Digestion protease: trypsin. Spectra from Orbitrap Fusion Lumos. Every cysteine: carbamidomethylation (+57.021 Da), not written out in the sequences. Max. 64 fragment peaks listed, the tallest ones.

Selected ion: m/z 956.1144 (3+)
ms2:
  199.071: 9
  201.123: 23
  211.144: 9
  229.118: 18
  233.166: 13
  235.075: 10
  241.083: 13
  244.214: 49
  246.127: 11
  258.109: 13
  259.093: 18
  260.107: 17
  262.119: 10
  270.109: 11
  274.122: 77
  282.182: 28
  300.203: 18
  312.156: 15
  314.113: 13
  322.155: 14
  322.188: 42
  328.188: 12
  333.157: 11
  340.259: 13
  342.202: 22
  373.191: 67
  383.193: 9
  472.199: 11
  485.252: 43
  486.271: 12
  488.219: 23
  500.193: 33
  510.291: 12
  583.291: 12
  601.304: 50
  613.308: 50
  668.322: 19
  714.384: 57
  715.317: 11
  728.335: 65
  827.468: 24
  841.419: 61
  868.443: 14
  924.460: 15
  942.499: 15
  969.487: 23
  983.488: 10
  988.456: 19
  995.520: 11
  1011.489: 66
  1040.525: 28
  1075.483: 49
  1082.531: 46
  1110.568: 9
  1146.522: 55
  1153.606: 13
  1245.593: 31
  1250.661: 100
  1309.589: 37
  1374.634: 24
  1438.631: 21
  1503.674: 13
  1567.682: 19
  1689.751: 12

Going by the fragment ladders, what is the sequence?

The precursor m/z of 956.1144 at charge 3+ translates to a neutral mass of 2865.321 Da.

Start at 19.018 (water plus a proton) and follow the y series from the C-terminus:
y2 322.188: +303.170 = a gap that may be F + R (this step gives no order)
y3 485.252: +163.064 = Y
y4 613.308: +128.056 = Q
y5 728.335: +115.027 = D
y6 841.419: +113.084 = L/I
y7 988.456: +147.037 = M(+15.99)
y8 1075.483: +87.027 = S
y9 1146.522: +71.039 = A
y10 1309.589: +163.067 = Y
y11 1438.631: +129.042 = E
y12 1567.682: +129.051 = E
Intact peptide (MH+) less the final y ion: 1298.65 = unidentified residues

Reading the b ions from the N-terminus, with a proton (1.007) as the start:
b2 274.122: +273.115 = a gap that may be C(+57.02) + L/I, or S + W (this step gives no order)
b3 373.191: +99.069 = V
b4 486.271: +113.080 = L/I
b5 601.304: +115.033 = D
b6 714.384: +113.080 = L/I
b7 827.468: +113.084 = L/I
b8 942.499: +115.031 = D

Given the precursor mass, the b ion at 942.499 and the y ion at 1567.682 break bonds that are 357.15 apart: unidentified residues

Together the steps give <273.115>VLDLLD<357.15>EEYASM(+15.99)LDQY<303.170>, with each open stretch written as its mass. Mass does not tell L from I, so L stands for either.

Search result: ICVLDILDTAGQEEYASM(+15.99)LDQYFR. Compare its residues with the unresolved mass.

273.115: IC(+57.02), 273.115 by calculation
357.15: TAGQ, 357.165 by calculation
303.170: FR, 303.170 by calculation
Its calculated mass is 2865.320 Da, and the precursor gives 2865.321.

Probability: 0.99
Peak labels: 274.122 b2, 373.191 b3, 1011.489 y8-CH4SO, 728.335 y5, 841.419 y6, 714.384 b6, 1146.522 y9, 613.308 y4, 601.304 b5, 1075.483 y8, 1082.531 y9-CH4SO, 485.252 y3, 322.188 y2, 1309.589 y10, 1245.593 y10-CH4SO, 1374.634 y11-CH4SO, 827.468 b7, 488.219 internal CVLD, 201.123 internal LD-CO, 342.202 internal LDI, 1438.631 y11, 988.456 y7, 1567.682 y12, 229.118 internal LD, 259.093 internal EE, 260.107 internal CV, 942.499 b8, 924.460 y7-CH4SO, 1153.606 b11-H2O, 258.109 internal QE, 241.083 internal EE-H2O, 1503.674 y12-CH4SO, 486.271 b4, 328.188 internal VLD, 583.291 b5-H2O, 246.127 a2, 235.075 internal SM(+15.99)